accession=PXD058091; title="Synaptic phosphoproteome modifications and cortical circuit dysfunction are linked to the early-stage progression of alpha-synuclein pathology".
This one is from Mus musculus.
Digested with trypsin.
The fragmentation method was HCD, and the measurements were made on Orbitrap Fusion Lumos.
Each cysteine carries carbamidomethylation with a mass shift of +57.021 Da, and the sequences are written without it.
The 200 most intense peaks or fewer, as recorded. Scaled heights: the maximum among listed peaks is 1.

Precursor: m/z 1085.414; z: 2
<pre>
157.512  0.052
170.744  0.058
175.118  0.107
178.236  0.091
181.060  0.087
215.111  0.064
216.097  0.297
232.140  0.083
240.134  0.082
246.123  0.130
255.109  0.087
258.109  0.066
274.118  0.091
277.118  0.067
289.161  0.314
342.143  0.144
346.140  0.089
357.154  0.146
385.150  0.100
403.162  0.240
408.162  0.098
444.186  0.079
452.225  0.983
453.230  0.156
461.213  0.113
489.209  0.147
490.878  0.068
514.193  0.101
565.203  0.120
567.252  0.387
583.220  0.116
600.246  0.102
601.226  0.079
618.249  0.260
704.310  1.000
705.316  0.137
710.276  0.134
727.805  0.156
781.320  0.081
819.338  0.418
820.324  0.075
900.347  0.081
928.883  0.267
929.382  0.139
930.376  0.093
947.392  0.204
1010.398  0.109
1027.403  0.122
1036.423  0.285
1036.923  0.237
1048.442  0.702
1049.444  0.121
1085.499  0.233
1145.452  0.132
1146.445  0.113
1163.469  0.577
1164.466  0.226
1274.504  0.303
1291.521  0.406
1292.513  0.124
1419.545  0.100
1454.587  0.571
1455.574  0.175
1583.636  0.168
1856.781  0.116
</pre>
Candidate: SQGS[Phospho]FEYQDTQDHDYGGR
How sure: confident, 99%
Mods: phosphorylation on S4 | Formula: C87H121N26O38P | Backbone bonds with an ion: 14 of 17 | Precursor neutral mass: 2168.813 Da
Matched peaks: 175.118 = y_1, 215.111 = y_2-NH3, 216.097 = b_2, 232.140 = y_2, 255.109 = b_3-H2O, 277.118 = int(FE), 289.161 = y_3, 342.143 = b_4-H3PO4, 452.225 = y_4, 453.230 = y_4 M+1, 489.209 = b_5-H3PO4, 567.252 = y_5, 618.249 = b_6-H3PO4, 704.310 = y_6, 705.316 = y_6 M+1, 727.805 = y_12++, 781.320 = b_7-H3PO4, 819.338 = y_7, 928.883 = y_16-H3PO4++, 929.382 = y_16-H3PO4++ M+1, 947.392 = y_8, 1036.423 = parent-H3PO4++, 1036.923 = parent-H3PO4++ M+1, 1048.442 = y_9, 1049.444 = y_9 M+1, 1145.452 = y_10-H2O, 1163.469 = y_10, 1164.466 = y_10 M+1, 1274.504 = y_11-NH3, 1291.521 = y_11, 1292.513 = y_11 M+1, 1454.587 = y_12, 1583.636 = y_13